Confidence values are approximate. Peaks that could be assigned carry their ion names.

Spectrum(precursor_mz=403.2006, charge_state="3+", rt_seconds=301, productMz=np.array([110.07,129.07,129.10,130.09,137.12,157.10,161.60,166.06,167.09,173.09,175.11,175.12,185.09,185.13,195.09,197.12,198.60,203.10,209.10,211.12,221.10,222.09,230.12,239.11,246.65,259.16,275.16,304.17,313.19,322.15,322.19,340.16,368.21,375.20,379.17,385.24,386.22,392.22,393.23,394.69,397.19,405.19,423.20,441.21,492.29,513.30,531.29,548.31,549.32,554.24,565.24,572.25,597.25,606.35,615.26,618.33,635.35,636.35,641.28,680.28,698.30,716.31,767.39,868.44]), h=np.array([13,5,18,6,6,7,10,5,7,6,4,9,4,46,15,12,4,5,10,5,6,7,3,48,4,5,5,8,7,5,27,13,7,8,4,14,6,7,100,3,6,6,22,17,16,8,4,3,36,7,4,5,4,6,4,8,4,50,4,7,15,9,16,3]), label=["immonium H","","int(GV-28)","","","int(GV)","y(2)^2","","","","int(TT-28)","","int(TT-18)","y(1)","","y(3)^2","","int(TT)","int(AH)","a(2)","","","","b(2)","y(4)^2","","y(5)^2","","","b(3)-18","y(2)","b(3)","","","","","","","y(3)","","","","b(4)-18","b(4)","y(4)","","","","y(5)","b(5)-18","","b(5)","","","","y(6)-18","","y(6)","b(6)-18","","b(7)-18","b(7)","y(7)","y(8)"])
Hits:
#1 THTTMSGVAHR[+10.0083]	near certain
Mass error: -0.3 ppm
Matched intensity: 73%
Cleavages seen: 9 of 10
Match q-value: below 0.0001
Protein: Propionyl-CoA carboxylase beta chain, mitochondrial (PCCB, P05166)
Location: 249-259

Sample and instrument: Source organism: Homo sapiens. The study asks how the stress granule nucleator G3BP1 partitions mRNAs and proteins under arsenite-induced oxidative stress in prostate cancer PC-3 cells. For proteomics, APEX proximity labelling compared heavy SILAC cells expressing APEX-G3BP1 with light SILAC cells expressing empty APEX vector, with or without arsenite. Biotinylated proteins were pulled down with streptavidin and the light and heavy samples were mixed per run. The sample was digested using trypsin. Recorded with HCD fragmentation (instrument: Orbitrap Fusion Lumos).